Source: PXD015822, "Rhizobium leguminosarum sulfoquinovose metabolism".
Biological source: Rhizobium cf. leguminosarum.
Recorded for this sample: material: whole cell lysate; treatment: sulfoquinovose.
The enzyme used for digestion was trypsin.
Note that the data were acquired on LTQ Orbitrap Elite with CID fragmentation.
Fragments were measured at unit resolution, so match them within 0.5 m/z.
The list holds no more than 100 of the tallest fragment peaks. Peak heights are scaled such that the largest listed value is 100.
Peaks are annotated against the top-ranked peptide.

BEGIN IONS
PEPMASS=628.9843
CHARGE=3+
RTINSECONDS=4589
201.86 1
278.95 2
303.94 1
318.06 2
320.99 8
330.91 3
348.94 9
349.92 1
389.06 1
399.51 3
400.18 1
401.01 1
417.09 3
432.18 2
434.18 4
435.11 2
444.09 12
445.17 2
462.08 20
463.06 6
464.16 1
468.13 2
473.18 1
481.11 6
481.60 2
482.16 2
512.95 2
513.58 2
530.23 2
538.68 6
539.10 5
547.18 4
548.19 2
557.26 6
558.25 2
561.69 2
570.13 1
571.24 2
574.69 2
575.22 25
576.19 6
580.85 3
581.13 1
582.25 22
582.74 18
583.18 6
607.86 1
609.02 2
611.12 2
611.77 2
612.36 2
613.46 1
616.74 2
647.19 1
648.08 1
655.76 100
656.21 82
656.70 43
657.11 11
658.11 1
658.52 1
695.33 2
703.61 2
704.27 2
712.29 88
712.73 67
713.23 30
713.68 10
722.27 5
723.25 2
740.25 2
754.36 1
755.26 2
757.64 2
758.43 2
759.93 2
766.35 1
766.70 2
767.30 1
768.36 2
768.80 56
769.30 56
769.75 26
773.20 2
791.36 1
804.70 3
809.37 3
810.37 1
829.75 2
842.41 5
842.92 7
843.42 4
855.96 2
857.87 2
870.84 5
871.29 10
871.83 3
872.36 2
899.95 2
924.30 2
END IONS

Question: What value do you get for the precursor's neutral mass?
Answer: 1883.931 Da, which is the difference m/z − 1.00728 multiplied by 3.

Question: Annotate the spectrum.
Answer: y8++ (538.68), y9++ +S (582.25), y10++ +F (655.76), y11++ +I (712.29), y12++ +L (769.30), y13++ +F (842.41), y14++ +G (871.29), b4 (348.94), b5 +L (462.08), b6 +I (575.22), b7 +F (722.27), b8 +S (809.37), b5-H2O (444.09), b6-H2O (557.26), b7-H2O (704.27), a4 (320.99), b5-H2O M+1 (445.17), b5 M+1 (463.06), b6-H2O M+1 (558.25), b6 M+1 (576.19), b7 M+1 (723.25), b8 M+1 (810.37)

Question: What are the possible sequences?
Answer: SGGFLIFSDYC(+57.02)RPPIR
Conf.: 99%

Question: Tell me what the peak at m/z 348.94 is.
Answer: m/z 348.94, ion b4, the first 4 residues (SGGF), charge 1+.

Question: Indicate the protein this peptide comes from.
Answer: Transketolase (A4U53_22095, A0A179BRT5, Rhizobium leguminosarum), residues 427 to 442 (shared; other genes: 11).